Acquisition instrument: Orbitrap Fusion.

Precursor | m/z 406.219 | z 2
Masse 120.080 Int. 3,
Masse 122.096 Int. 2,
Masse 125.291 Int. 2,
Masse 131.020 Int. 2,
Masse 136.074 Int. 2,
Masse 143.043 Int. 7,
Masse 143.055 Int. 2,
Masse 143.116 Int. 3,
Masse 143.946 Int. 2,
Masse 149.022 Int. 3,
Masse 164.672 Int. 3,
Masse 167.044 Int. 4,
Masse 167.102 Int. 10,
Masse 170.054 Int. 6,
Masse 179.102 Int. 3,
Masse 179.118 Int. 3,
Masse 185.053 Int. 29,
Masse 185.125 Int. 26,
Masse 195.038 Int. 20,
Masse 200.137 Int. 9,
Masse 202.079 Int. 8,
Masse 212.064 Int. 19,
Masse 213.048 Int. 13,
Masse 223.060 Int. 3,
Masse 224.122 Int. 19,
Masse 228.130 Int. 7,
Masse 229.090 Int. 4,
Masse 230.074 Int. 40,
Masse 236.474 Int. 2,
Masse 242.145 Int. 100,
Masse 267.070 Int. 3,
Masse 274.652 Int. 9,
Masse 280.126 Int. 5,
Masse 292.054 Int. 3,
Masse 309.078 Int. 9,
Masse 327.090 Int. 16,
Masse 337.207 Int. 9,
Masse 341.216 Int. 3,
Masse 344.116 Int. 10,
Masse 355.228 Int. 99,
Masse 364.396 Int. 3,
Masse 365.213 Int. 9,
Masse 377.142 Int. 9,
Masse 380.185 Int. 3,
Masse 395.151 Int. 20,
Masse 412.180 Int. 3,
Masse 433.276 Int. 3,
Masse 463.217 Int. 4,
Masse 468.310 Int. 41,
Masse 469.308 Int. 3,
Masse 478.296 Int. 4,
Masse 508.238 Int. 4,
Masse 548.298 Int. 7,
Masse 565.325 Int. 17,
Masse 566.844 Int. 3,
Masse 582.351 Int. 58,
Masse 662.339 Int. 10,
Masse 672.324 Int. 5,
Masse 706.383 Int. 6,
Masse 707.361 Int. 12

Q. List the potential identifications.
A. DNNLLGR(+10) [very high]

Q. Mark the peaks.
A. y1 185.13; internal NL-CO 200.14; a2 202.08; b2-H2O 212.06; b2-NH3 213.05; internal NL 228.13; internal NN 229.09; b2 230.07; y2 242.15; b3-NH3 327.09; internal NLL 341.22; b3 344.12; y3 355.23; y4 468.31; y4 M+1 469.31; y5-NH3 565.33; y5 582.35